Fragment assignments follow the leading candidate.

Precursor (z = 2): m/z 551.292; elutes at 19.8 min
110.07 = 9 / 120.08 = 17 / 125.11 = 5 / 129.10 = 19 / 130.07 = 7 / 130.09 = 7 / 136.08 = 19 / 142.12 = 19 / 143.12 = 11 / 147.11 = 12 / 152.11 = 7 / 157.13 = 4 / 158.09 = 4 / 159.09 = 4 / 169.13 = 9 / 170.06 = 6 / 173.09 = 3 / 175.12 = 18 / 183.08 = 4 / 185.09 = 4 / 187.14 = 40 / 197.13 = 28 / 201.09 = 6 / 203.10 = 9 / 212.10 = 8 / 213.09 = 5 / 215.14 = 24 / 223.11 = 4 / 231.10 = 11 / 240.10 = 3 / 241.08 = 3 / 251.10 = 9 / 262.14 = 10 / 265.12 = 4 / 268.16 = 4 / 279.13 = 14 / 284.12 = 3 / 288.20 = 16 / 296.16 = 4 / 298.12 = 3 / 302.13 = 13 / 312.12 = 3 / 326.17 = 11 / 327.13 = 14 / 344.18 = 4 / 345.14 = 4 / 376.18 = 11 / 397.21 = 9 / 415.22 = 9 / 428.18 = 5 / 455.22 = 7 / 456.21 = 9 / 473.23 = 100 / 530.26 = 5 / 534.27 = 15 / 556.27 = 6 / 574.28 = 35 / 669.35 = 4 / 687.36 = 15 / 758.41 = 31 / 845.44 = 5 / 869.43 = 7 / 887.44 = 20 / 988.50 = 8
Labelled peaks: 147.11 is y1 +K, 262.14 is y2 +D, 376.18 is y3 +N, 473.23 is y4 +P, 574.28 is y5 +T, 687.36 is y6 +L, 758.41 is y7 +A, 887.44 is y8 +E, 988.50 is y9 +T, 215.14 is b2 +LT, 344.18 is b3 +E, 415.22 is b4 +A, 129.10 is y1-H2O, 130.09 is y1-NH3, 455.22 is y4-H2O, 456.21 is y4-NH3, 556.27 is y5-H2O, 279.13 is y5-NH3++, 669.35 is y6-H2O, 869.43 is y8-H2O, 197.13 is b2-H2O, 326.17 is b3-H2O, 397.21 is b4-H2O, 187.14 is a2, 173.09 is internal EA-CO, 183.08 is internal EA-H2O, 201.09 is internal EA, 203.10 is internal TE-CO, 212.10 is internal PN, 213.09 is internal TE-H2O, 231.10 is internal TE, 284.12 is internal TEA-H2O, 302.13 is internal TEA, 327.13 is internal PND, 428.18 is internal TPND
Top hit: LTEALTPNDK
Confidence: confident, 99%
Mods: none | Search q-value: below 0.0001 | Measured neutral mass: 1100.569 Da | Order not shown by the fragments: none

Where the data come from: enzyme=trypsin. Fragmentation was carried out by HCD, with Q Exactive as the instrument.